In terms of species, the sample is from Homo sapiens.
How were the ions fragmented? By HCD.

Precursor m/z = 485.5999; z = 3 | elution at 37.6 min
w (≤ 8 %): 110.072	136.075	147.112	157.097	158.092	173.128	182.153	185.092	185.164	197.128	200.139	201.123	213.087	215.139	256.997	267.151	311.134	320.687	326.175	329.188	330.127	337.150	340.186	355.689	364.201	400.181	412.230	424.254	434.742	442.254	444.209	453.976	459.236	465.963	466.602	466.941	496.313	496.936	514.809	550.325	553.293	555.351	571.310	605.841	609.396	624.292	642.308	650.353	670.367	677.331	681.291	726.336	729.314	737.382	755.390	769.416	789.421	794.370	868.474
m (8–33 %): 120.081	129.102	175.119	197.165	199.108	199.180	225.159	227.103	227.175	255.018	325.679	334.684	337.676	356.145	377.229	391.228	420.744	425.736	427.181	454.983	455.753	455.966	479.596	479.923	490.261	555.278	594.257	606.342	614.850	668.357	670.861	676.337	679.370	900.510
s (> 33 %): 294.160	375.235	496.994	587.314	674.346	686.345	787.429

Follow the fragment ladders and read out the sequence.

For precursor m/z 485.5999 and charge 3+: neutral mass 1453.778 Da.

y series, reading in from the C-terminus, initial value water plus a proton (19.018):
y1 175.119: +156.101 = R
y3 375.235: +200.116 = a gap that fits L/I + S, or T + V (order open)
y4 490.261: +115.026 = D
y5 587.314: +97.053 = P
y6 674.346: +87.032 = S
y7 787.429: +113.083 = L/I
y8 900.510: +113.081 = L/I
From the last y ion to the intact peptide (MH+): 554.28 = an open gap

b ions, from the N-terminus, starting at a proton (1.007):
b2 227.103: +226.096 = a gap that fits E + P (order open)
b3 356.145: +129.042 = E
b4 427.181: +71.036 = A
b5 555.278: +128.097 = K
b6 668.357: +113.079 = L/I
b8 868.474: +200.117 = a gap that fits L/I + S, or T + V (order open)

The steps fix {226.096}EAKLLSPD{200.116}R, where a mass stands for residues that they leave open. Mass does not tell L from I, so L stands for either.

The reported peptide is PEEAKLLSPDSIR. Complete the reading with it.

226.096 Da is PE, whose residues add up to 226.095.
200.116 Da is SI, whose residues add up to 200.116.
Its calculated mass is 1453.778 Da, and the precursor gives 1453.778.

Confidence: 0.99
Assigned peaks: 157.097 [SP-28 internal], 158.092 [y_1-17], 173.128 [LS-28 internal], 175.119 [y_1], 185.092 [SP internal], 199.108 [a_2], 199.180 [LL-28 internal], 200.139 [AK internal], 201.123 [LS internal], 213.087 [PD internal], 227.103 [b_2], 227.175 [LL internal], 294.160 [y_5(2+)], 325.679 [b_6-18(2+)], 326.175 [b_6-17(2+)], 330.127 [EEA internal], 334.684 [b_6(2+)], 337.676 [y_6(2+)], 356.145 [b_3], 375.235 [y_3], 391.228 [b_7(2+)], 425.736 [b_8-18(2+)], 427.181 [b_4], 434.742 [b_8(2+)], 479.596 [prec-18(3+)], 479.923 [prec-17(3+)], 490.261 [y_4], 514.809 [y_9(2+)], 550.325 [y_10(2+)], 555.278 [b_5], 587.314 [y_5], 605.841 [y_11-18(2+)], 614.850 [y_11(2+)], 650.353 [b_6-18], 668.357 [b_6], 670.367 [y_12-18(2+)], 670.861 [y_12-17(2+)], 674.346 [y_6], 679.370 [y_12(2+)], 769.416 [y_7-18], 787.429 [y_7], 868.474 [b_8], 900.510 [y_8]